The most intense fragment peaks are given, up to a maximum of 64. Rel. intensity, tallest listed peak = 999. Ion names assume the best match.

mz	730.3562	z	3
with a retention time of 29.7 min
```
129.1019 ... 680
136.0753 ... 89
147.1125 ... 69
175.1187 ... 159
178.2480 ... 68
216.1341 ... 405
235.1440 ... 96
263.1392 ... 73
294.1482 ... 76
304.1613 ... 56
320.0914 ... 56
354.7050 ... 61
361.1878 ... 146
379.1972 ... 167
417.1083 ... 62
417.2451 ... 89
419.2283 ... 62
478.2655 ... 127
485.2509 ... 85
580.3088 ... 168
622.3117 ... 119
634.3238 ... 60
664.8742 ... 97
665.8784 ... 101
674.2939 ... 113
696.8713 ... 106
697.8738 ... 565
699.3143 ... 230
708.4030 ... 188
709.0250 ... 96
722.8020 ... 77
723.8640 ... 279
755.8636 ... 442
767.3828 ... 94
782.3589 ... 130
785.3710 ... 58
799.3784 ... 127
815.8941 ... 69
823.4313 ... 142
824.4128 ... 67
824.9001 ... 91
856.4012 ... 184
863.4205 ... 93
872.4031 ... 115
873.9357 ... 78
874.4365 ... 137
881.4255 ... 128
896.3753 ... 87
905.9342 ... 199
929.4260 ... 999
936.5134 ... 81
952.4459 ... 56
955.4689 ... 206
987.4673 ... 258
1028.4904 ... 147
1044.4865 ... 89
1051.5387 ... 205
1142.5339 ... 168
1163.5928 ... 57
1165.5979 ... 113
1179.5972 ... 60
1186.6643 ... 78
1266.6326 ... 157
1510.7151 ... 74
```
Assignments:
175.1187  y1 +R
304.1613  y2 +E
417.2451  y3 +I
580.3088  y4 +Y
708.4030  y5 +K
354.7050  y5++
823.4313  y6 +D
936.5134  y7 +I
1051.5387  y8 +D
1179.5972  y9 +Q
1266.6326  y10 +S
1510.7151  y12 +PM[Oxidation]
755.8636  y12++
799.3784  y13++ +S
856.4012  y14++ +N
905.9342  y15++ +V
987.4673  y16++ +Y
216.1341  b2 +SK
379.1972  b3 +Y
478.2655  b4 +V
723.8640  y12-CH4SO++
767.3828  y13-CH4SO++
873.9357  y15-CH4SO++
955.4689  y16-CH4SO++
361.1878  b3-H2O
709.0250  p-CH4SO+++
136.0753  immonium Y
874.4365  y15-CH4SO++ M+1
Leading candidate: SKYVNSPM[Oxidation]SQDIDKYIER
Posterior probability: 0.99
Precursor mass error: -0.1 ppm | Intensity explained: 46% | Bonds covered: 15 of 17 | Observed mass: 2188.047 Da | Order not shown by the fragments: S1-K2, P7-M8

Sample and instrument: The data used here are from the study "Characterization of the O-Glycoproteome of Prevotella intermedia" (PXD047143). Sample organism: Prevotella intermedia ATCC 25611 = DSM 20706. The sample: strain: ATCC 25611. Proteolysis was carried out with trypsin. Acquired on Orbitrap Fusion Lumos.